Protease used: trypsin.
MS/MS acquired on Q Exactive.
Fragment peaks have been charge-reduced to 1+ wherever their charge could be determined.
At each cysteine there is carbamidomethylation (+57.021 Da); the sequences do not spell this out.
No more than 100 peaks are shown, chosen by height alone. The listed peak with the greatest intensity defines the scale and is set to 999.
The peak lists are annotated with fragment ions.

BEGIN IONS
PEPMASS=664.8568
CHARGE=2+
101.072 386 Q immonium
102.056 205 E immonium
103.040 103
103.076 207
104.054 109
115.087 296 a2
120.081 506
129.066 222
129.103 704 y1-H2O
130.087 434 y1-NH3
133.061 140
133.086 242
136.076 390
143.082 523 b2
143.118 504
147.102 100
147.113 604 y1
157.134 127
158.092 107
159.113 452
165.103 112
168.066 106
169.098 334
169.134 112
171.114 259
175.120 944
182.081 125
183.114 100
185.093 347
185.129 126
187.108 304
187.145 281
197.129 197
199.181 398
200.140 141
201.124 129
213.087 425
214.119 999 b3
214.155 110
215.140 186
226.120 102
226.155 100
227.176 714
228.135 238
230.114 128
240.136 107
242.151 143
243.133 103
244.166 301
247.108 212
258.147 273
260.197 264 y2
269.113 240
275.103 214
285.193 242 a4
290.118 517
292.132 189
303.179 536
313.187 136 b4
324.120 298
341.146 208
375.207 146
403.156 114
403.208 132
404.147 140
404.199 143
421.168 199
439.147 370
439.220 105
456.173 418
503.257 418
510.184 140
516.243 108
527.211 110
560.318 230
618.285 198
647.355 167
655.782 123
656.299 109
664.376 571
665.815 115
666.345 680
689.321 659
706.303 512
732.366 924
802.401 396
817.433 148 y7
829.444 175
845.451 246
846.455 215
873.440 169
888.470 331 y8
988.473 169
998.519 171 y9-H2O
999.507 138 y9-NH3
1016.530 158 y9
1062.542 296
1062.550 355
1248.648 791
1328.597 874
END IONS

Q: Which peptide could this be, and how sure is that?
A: AAAVQADDVEVLK - very high

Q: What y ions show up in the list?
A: y1, y2, y7, y8 and y9.

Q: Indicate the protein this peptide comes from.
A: Integrator complex subunit 1 (INTS1, Q8N201), residues 683 to 695.

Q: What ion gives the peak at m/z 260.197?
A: m/z 260.197 is identified as y2, representing the last 2 residues (LK), charge 1+.

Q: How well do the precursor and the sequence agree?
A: theoretical_mz=664.8564; error=+0.5 ppm.